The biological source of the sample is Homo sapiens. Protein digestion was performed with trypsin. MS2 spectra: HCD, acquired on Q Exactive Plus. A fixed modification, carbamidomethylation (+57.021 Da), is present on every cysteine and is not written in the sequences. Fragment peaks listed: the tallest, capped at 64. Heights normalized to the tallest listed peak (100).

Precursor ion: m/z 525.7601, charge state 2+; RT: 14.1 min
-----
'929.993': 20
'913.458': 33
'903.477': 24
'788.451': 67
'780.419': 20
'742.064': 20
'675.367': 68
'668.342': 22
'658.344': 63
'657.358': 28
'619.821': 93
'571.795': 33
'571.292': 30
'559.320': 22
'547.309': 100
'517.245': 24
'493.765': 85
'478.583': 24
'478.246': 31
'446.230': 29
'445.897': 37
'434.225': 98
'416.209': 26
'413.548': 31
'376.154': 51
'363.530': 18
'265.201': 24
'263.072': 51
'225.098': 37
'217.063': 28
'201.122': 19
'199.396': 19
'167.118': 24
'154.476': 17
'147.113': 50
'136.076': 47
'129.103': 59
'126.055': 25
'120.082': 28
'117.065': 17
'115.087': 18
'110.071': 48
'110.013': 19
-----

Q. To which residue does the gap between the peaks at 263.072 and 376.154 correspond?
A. Gap: 113.082 | Match: leucine or isoleucine (L/I) | Residue mass: 113.084

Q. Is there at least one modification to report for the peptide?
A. Yes. On the peptide: oxidation on M1.

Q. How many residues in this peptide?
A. The peptide is 9 residues long.

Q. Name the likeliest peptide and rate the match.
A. M(+15.99)DLQIGTEK
Estimated probability: 99%

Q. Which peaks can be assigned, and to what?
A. 147.113 is y1 | 434.225 is y4 | 547.309 is y5 | 675.367 is y6 | 788.451 is y7 | 903.477 is y8 | 263.072 is b2 | 376.154 is b3 | 129.103 is y1-H2O | 416.209 is y4-H2O | 657.358 is y6-H2O | 658.344 is y6-NH3 | 493.765 is p-CH4SO^2 | 517.245 is p-NH3^2